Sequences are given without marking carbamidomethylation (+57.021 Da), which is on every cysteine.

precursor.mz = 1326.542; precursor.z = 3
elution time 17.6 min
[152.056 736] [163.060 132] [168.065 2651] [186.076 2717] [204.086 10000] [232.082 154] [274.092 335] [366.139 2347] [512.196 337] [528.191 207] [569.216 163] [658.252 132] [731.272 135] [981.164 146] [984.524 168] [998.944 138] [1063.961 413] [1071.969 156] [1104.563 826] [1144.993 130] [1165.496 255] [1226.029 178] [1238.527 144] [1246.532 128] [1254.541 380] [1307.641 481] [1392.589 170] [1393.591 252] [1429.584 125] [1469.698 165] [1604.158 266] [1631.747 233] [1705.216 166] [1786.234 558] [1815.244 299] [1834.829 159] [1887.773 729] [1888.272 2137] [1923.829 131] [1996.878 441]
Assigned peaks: nothing assigned
Matches: none found

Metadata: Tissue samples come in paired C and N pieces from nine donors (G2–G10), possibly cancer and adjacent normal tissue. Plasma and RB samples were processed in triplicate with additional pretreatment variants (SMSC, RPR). Digested with trypsin. Frag. method: HCD.